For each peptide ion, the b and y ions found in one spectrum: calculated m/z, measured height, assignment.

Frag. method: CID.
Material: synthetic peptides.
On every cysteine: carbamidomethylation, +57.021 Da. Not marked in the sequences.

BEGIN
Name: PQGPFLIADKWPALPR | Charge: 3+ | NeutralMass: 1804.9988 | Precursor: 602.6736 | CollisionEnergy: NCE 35
# m/z	height	assignment
226.119	101	b2
272.172	30	y2
277.176	61	y5 2+
283.140	20	b3
370.216	71	y6 2+
385.256	40	y3
434.264	121	y7 2+
456.293	51	y4
491.777	20	y8 2+
527.261	61	b5
553.346	1000	y5
583.838	40	y10 2+
627.338	81	b11 2+
640.345	121	b6
711.382	10	b13 2+
713.914	30	y12 2+
739.425	303	y6
753.429	131	b7
762.440	71	y13 2+
767.924	20	b14 2+
790.951	646	y14 2+
824.466	61	b8
854.980	172	y15 2+
867.520	40	y7
939.493	131	b9
982.547	30	y8
1053.584	40	y9
1067.588	121	b10
1253.668	10	b11
END

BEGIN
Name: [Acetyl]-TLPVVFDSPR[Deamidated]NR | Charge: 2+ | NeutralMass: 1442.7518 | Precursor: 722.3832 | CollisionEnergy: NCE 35
# m/z	height	assignment
289.162	20	y2
354.202	80	b3
373.183	30	y6 2+
446.247	30	y3
453.271	170	b4
543.300	310	y4
545.786	60	y9 2+
552.339	440	b5
578.306	20	b10 2+
594.312	1000	y10 2+
630.332	320	y5
650.854	240	y11 2+
699.408	400	b6
745.359	330	y6
814.435	80	b7
892.427	540	y7
901.467	300	b8
991.496	190	y8
1155.604	10	b10
1187.617	90	y10
1269.647	30	b11
END

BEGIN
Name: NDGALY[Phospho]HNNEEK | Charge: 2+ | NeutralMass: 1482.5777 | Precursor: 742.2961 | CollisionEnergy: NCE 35
# m/z	height	assignment
230.077	40	b2
276.155	40	y2
287.099	60	b3
358.136	80	b4
405.198	10	y3
426.158	30	b7 2+
471.220	20	b5
507.190	20	y7 2+
519.241	50	y4
563.732	80	y8 2+
599.250	70	y9 2+
604.722	20	b10 2+
627.761	1000	y10 2+
633.284	90	y5
669.243	40	b11 2+
685.275	140	y11 2+
714.249	60	b6
770.343	210	y6
851.308	60	b7
965.351	40	b8
1013.372	290	y7
1079.394	30	b9
1126.456	170	y8
1197.494	20	y9
1208.437	130	b10
1254.515	20	y10
1337.479	80	b11
END

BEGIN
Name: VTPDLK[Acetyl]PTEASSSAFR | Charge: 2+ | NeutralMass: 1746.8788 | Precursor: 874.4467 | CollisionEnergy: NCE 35
# m/z	height	assignment
480.257	10	y4
526.287	30	b5
567.289	20	y5
611.807	20	y11 2+
654.321	30	y6
668.349	40	y12 2+
678.338	100	b13 2+
696.393	190	b6
725.358	30	y7
774.389	1000	y14 2+
824.912	30	y15 2+
1023.536	10	b9
1052.501	630	y10
1094.573	20	b10
1222.606	140	y11
1335.690	20	y12
1547.770	20	y14
END

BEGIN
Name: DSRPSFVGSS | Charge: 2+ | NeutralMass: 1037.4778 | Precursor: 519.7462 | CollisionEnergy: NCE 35
# m/z	height	assignment
193.082	60	y2
250.103	120	y3
345.664	20	b6 2+
349.172	90	y4
359.167	240	b3
395.198	20	b7 2+
418.717	20	y8 2+
423.709	40	b8 2+
467.225	1000	b9 2+
496.240	20	y5
543.252	40	b5
583.272	10	y6
680.325	210	y7
690.321	190	b6
789.389	390	b7
836.426	20	y8
846.410	130	b8
933.442	50	b9
END